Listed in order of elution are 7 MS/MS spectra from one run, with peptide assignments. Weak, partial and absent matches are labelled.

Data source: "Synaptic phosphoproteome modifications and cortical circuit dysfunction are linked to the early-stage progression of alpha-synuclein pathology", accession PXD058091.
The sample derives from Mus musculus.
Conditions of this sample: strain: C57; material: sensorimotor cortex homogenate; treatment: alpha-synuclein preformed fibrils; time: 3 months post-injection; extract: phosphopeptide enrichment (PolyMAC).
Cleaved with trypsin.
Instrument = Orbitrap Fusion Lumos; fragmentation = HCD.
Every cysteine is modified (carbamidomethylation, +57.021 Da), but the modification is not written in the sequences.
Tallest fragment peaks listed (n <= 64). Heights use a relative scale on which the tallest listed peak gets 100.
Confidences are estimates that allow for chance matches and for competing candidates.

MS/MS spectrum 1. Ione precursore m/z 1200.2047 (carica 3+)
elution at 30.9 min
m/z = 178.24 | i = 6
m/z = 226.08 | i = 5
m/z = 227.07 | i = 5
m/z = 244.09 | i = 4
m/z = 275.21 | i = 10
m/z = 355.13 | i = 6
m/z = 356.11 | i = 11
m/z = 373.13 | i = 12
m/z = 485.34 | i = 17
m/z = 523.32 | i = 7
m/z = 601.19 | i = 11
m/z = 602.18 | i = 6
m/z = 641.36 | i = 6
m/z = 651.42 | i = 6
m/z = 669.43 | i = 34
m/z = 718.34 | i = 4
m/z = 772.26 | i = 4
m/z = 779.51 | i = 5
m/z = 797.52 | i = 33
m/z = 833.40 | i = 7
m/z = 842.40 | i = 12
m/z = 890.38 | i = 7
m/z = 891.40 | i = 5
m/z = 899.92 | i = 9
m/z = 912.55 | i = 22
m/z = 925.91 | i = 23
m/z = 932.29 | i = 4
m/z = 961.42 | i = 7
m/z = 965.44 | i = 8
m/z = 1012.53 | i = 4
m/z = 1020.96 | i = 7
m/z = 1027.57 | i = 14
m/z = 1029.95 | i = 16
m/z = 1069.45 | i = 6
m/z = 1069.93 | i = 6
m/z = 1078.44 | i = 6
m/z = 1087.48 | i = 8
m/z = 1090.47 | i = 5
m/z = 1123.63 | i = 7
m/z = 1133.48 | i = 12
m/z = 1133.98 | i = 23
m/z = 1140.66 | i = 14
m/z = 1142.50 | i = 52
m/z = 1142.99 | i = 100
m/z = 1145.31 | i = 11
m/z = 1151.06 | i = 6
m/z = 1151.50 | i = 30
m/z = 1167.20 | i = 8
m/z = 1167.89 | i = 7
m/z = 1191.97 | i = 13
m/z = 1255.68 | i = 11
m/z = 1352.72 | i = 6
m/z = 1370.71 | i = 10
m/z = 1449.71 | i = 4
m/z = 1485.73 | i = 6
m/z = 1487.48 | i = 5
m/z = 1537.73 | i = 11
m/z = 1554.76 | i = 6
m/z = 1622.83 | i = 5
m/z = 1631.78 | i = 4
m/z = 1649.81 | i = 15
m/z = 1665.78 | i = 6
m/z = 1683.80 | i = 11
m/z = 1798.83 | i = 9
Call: EELLRPQEKS(+79.97)EQAEPPAAADTHEAGDQNEAEK isolated at M+1 - very likely, 85% or anything else - long shot, 15%
Modifications: phosphorylation on S10
Backbone bonds with an ion: 7 of 31
Marked peaks: {"718.34": "y(6)", "890.38": "y(8)", "961.42": "y(9)", "1090.47": "y(10)", "925.91": "y(18)++", "641.36": "b(5)", "1123.63": "b(9)", "1449.71": "b(12)-H3PO4", "1649.81": "b(14)-H3PO4", "1167.20": "precursor-H3PO4+++"}

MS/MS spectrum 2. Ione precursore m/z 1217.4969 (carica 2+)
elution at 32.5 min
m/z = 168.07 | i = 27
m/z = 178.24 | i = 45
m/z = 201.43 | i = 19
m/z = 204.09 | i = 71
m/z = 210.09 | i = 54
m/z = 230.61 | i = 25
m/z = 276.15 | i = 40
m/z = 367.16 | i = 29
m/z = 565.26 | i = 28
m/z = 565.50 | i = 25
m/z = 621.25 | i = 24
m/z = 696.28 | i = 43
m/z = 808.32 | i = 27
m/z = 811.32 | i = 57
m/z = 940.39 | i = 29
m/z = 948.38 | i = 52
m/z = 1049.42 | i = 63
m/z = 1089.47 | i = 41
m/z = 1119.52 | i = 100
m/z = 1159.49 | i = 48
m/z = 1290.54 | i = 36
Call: AS(+79.97)SIDSASNTELQTHDMSSDEK isolated at M+1 - long shot, 35% or ASS(+79.97)IDSASNTELQTHDMSSDEK isolated at M+1 - long shot, 35% or ASSIDS(+79.97)ASNTELQTHDMSSDEK isolated at M+1 - long shot, 10% or ASSIDSAS(+79.97)NTELQTHDMSSDEK isolated at M+1 - long shot, 10% or anything else - long shot, 10%
Too few site-determining ions to place the modification firmly.
Source protein: Lipopolysaccharide-responsive and beige-like anchor protein (Lrba, Q9ESE1)
Location: 998-1019
Taxon: Mus musculus
Marked peaks for the first candidate: {"276.15": "y(2)", "565.26": "y(5)", "696.28": "y(6)", "811.32": "y(7)", "948.38": "y(8)", "1049.42": "y(9)", "1290.54": "y(11)", "940.39": "y(17)++", "1089.47": "y(20)-NH3++"}

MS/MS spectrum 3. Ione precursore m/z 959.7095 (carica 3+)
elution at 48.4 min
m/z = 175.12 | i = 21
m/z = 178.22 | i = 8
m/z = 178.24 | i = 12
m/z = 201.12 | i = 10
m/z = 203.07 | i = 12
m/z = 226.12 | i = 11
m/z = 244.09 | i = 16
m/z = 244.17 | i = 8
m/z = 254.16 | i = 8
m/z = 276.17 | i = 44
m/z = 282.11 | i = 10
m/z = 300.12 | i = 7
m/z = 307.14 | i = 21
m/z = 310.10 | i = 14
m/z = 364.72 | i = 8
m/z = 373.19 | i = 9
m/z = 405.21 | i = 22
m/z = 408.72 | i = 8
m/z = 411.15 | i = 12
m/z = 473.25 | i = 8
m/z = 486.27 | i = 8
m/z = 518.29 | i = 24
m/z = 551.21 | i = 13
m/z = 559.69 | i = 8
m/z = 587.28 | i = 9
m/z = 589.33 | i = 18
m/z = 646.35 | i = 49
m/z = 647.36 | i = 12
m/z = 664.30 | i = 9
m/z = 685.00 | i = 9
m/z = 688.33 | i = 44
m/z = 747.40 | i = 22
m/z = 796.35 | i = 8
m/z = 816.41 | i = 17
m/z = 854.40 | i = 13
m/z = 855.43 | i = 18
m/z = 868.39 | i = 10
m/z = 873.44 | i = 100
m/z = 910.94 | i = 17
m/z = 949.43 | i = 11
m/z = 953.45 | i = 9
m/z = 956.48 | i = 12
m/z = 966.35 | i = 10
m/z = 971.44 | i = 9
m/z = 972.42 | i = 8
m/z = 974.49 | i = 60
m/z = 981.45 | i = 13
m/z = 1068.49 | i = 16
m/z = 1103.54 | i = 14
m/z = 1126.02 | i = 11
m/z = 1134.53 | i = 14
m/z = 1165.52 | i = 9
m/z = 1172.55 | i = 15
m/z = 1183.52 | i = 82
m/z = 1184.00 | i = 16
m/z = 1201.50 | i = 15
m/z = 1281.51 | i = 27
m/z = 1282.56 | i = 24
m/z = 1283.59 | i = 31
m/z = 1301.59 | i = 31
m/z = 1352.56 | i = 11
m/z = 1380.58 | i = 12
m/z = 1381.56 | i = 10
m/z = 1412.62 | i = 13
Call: SDISERPS(+79.97)VDDVES(+79.97)ETGS(+79.97)TGALETR - very likely, 95%
Modifications: phosphorylation on S8, phosphorylation on S14 and phosphorylation on S18
Precursor error: +1.0 ppm
Backbone bonds with an ion: 11 of 24
Marked peaks: {"175.12": "y(1)", "276.17": "y(2)", "405.21": "y(3)", "518.29": "y(4)", "589.33": "y(5)", "646.35": "y(6)", "747.40": "y(7)", "1201.50": "y(11)", "203.07": "b(2)", "688.33": "b(6)", "1281.51": "b(11)", "816.41": "y(8)-H3PO4", "873.44": "y(9)-H3PO4", "974.49": "y(10)-H3PO4", "1103.54": "y(11)-H3PO4", "854.40": "b(8)-H3PO4", "1068.49": "b(10)-H3PO4", "1183.52": "b(11)-H3PO4", "201.12": "internal IS", "254.16": "internal RP"}

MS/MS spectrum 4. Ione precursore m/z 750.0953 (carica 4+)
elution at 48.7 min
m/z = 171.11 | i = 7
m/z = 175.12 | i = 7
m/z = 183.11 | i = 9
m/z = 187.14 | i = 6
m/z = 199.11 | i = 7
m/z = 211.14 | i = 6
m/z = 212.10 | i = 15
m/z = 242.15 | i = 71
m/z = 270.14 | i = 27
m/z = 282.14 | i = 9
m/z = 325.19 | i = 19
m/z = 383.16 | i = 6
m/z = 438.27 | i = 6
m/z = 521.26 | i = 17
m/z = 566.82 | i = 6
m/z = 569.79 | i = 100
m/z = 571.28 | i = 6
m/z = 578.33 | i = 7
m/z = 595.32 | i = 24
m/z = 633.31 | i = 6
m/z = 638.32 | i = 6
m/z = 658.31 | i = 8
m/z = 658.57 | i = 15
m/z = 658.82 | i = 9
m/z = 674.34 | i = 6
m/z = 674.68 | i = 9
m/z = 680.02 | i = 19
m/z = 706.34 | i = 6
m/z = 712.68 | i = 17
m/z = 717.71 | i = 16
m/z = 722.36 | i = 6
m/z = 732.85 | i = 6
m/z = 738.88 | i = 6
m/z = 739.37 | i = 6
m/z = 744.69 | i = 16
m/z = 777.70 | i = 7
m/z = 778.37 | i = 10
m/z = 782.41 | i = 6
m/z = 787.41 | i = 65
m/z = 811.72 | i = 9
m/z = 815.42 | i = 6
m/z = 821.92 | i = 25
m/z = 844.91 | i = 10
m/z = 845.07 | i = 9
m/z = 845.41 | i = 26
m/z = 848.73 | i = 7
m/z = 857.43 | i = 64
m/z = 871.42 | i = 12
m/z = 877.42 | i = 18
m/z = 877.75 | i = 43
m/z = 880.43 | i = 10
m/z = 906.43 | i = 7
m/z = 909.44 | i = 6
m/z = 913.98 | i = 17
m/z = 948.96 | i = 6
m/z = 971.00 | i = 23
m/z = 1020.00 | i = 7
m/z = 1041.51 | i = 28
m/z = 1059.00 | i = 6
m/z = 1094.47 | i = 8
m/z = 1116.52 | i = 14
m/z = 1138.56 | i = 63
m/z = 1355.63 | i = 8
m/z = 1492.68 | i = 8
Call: S(+79.97)SLPTTVN(+0.98)GYHASGTPAHPPETAHMSLR - very likely, 85% or anything else - long shot, 15%
Modifications: phosphorylation on S1 and deamidation on N8
Precursor error: +1.1 ppm
Backbone bonds with an ion: 14 of 27
Source protein: Growth arrest-specific protein 7 (Gas7, Q60780)
Location: 68-95
Taxon: Mus musculus
Marked peaks: {"175.12": "y(1)", "815.42": "y(7)", "1041.51": "y(9)", "521.26": "y(9)++", "1138.56": "y(10)", "569.79": "y(10)++", "638.32": "y(11)++", "722.36": "y(13)++", "844.91": "y(16)++", "880.43": "y(17)++", "948.96": "y(18)++", "1059.00": "y(20)++", "706.34": "y(20)+++", "1116.52": "y(21)++", "744.69": "y(21)+++", "777.70": "y(22)+++", "845.07": "y(24)+++", "877.42": "y(25)+++", "658.31": "y(25)++++", "871.42": "y(17)-H2O++", "270.14": "b(3)-H3PO4", "1355.63": "b(14)-H3PO4", "658.57": "y(25)++++ isotope", "658.82": "y(25)++++ 2nd isotope", "845.41": "y(24)+++ isotope", "877.75": "y(25)+++ isotope"}

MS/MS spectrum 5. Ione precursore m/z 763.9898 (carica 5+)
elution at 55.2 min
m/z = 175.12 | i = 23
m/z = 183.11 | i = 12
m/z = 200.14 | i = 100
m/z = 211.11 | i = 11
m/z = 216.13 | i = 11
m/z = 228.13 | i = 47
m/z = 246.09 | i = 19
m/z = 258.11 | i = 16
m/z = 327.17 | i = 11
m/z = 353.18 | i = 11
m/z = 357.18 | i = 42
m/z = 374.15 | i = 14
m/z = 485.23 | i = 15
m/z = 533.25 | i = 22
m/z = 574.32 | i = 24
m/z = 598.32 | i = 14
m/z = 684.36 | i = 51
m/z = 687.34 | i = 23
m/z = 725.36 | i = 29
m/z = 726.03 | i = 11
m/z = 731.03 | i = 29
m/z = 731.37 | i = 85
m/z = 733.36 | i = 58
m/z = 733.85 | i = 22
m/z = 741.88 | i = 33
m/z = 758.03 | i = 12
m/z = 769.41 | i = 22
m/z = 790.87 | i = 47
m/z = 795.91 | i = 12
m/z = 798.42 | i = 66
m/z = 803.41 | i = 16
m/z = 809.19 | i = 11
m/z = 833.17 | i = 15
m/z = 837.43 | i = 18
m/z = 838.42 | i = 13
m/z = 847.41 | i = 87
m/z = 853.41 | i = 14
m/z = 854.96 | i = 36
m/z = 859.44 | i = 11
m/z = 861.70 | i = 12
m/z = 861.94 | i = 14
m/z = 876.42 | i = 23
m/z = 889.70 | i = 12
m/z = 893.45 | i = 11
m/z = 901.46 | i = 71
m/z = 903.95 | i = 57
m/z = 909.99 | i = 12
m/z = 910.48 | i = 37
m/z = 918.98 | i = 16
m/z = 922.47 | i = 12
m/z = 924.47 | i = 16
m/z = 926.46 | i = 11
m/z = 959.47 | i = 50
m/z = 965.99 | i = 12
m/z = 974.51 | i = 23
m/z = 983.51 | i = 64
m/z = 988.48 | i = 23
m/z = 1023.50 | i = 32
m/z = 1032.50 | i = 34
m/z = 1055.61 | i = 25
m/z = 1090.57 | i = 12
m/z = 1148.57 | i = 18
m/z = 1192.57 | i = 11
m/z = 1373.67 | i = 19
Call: MNQLLS(+79.97)RTPALSPQRPLTTQQPQSGTLKEPDSSK isolated at M+1 - long shot, 25% or MNQLLSRT(+79.97)PALSPQRPLTTQQPQSGTLKEPDSSK isolated at M+1 - long shot, 5% or anything else - likely, 70%
Too few site-determining ions to place the modification firmly.
Marked peaks for the first candidate: {"533.25": "y(5)", "1148.57": "y(11)", "1373.67": "y(13)", "687.34": "y(13)++", "837.43": "y(23)+++", "246.09": "b(2)", "374.15": "b(3)", "216.13": "y(2)-H2O", "1090.57": "y(20)-H2O++", "983.51": "b(17)-H2O++"}

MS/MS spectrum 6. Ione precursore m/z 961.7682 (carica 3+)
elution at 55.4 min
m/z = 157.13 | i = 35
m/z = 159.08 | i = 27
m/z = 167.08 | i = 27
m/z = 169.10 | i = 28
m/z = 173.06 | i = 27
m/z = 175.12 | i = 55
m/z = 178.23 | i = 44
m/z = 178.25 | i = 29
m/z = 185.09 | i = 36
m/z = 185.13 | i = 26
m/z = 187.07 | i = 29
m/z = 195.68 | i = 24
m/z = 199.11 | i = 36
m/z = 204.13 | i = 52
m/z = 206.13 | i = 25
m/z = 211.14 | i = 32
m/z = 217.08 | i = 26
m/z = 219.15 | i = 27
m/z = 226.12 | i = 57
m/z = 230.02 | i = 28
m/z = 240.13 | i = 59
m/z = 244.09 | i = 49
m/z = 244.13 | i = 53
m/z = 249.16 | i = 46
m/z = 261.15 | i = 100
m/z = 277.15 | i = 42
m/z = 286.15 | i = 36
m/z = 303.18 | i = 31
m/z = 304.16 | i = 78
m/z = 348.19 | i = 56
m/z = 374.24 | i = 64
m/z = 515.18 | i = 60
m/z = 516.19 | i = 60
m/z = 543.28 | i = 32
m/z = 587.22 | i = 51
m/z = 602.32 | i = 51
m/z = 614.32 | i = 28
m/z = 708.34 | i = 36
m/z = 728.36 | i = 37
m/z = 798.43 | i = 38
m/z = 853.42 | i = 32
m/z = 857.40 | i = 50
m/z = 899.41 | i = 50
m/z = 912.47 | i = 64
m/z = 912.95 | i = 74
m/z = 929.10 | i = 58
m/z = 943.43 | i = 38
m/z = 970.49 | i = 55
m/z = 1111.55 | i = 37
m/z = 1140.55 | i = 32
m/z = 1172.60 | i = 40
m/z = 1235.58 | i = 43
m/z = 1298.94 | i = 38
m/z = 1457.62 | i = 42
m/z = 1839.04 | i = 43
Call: GDAAGDKLELSEDS(+79.97)PNSEQELDKIGGK isolated at M+1 - toss-up, 45% or GDAAGDKLELSEDSPNS(+79.97)EQELDKIGGK isolated at M+1 - long shot, 20% or GDAAGDKLELS(+79.97)EDSPNSEQELDKIGGK isolated at M+1 - long shot, 15% or GDAAGDKLELS(+79.97)EDSPN(+0.98)SEQELDKIGGK - long shot, 5%
Marked peaks for the first candidate: {"204.13": "y(2)", "261.15": "y(3)", "374.24": "y(4)", "602.32": "y(11)++", "173.06": "b(2)", "244.09": "b(3)", "728.36": "b(8)", "857.40": "b(9)", "970.49": "b(10)", "244.13": "y(3)-NH3", "1235.58": "y(23)-H3PO4++", "899.41": "b(18)-H3PO4++"}

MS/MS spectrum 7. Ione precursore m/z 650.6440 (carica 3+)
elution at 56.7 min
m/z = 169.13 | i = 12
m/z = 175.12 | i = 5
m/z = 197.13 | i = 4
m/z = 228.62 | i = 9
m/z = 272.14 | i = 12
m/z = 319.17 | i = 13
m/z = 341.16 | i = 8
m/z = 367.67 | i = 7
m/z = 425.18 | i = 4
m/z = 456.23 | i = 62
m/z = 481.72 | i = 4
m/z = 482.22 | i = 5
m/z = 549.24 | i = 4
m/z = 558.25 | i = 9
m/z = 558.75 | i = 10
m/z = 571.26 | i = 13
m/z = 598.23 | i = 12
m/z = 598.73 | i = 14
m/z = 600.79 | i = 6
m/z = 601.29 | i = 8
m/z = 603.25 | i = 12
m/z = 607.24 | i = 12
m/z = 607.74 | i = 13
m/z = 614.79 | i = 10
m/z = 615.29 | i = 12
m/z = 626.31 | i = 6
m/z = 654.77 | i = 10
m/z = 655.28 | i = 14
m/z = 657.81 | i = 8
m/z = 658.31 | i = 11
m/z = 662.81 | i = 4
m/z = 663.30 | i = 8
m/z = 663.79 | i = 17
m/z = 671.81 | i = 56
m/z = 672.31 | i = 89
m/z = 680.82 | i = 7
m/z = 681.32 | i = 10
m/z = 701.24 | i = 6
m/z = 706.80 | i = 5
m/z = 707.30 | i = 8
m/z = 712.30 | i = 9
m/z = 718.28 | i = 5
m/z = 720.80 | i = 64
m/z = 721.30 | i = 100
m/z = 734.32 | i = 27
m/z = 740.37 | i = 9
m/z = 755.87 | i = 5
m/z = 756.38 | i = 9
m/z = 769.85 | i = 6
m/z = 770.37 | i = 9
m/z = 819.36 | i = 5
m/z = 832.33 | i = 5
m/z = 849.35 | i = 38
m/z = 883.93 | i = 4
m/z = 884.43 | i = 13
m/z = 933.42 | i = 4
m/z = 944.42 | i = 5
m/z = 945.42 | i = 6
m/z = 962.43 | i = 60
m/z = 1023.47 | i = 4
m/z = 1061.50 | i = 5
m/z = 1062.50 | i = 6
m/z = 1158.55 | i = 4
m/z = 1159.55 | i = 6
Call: SPERHHRSSSGSTHSGSR isolated at M+1 - long shot, 30% or anything else - likely, 70%
Marked peaks: {"175.12": "y(1)", "319.17": "y(3)", "272.14": "y(5)++", "962.43": "y(10)", "481.72": "y(10)++", "671.81": "y(13)++", "626.31": "y(6)-H2O", "944.42": "y(10)-H2O", "662.81": "y(13)-H2O++", "663.30": "y(13)-NH3++", "600.79": "b(11)-H2O++", "482.22": "y(10)++ isotope", "601.29": "b(11)-H2O++ isotope", "672.31": "y(13)++ isotope", "945.42": "y(10)-H2O isotope"}